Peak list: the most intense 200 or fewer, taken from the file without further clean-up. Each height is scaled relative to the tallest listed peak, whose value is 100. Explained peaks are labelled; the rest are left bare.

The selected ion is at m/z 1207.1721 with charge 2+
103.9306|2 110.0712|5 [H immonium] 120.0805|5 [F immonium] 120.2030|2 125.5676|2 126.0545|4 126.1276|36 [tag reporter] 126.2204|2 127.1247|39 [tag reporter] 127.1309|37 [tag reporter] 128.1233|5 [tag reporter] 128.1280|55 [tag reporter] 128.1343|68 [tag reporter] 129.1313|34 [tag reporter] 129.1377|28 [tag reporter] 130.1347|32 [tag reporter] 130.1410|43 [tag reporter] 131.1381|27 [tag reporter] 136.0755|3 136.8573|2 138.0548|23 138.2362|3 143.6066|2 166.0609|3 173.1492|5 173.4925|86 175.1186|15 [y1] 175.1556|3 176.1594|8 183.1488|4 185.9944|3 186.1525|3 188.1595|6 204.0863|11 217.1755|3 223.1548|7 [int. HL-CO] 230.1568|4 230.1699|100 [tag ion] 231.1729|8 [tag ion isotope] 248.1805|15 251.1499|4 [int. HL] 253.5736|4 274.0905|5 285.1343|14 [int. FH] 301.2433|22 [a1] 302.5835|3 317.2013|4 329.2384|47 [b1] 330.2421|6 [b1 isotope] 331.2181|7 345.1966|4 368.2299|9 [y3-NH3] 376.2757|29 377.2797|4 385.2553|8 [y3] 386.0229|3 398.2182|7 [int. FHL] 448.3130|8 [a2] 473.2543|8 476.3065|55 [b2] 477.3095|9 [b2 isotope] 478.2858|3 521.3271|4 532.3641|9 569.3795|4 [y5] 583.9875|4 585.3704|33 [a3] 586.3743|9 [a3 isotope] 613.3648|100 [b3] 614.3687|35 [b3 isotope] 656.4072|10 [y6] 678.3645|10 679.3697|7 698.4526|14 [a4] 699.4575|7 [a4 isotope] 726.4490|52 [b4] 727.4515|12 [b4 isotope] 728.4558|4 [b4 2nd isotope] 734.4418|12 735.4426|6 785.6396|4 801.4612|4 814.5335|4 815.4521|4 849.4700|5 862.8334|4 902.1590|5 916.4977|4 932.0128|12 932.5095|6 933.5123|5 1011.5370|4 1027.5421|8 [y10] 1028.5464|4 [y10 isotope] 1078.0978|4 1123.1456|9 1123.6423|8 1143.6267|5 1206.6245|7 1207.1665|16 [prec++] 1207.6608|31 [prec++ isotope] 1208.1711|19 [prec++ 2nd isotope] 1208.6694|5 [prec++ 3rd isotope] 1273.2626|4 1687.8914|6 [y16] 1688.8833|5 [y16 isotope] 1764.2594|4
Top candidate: (tmt)-VFHLPTTTFIGGQESALPLR (prob. 90%)
Modified residues: a TMT 6/10/11-plex tag on the N-terminus | Elemental formula: C109[13C]4H178N27[15N]O30 | Precursor mass error: -3.0 ppm | Matched intensity: 72% | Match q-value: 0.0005 | Measured neutral mass: 2412.330 Da

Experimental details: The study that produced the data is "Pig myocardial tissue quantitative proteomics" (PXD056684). Sample source (organism): Sus scrofa domesticus. Sample conditions: strain: Large White; material: myocardial tissue. Protease used: trypsin. The spectra come from Orbitrap Fusion, and fragmentation was by HCD.